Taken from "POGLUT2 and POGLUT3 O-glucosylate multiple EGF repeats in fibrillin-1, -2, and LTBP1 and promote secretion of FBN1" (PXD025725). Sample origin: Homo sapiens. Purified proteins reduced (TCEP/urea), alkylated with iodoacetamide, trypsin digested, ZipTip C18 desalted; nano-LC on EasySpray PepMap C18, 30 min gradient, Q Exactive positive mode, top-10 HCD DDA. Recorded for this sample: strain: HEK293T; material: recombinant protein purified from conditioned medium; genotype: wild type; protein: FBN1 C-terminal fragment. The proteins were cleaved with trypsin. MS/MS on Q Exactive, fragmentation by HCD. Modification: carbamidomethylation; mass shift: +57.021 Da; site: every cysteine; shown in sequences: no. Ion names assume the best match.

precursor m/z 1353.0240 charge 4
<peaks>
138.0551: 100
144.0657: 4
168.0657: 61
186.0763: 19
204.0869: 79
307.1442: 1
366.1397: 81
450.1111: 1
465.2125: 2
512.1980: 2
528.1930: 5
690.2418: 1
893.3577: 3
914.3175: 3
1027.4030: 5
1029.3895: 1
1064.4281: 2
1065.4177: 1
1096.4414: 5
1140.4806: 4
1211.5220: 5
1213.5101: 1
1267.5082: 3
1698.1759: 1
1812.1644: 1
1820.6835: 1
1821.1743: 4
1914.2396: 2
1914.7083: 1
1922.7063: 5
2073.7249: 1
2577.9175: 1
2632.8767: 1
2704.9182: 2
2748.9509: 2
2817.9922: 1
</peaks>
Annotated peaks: nothing assigned
Sequence: no reliable match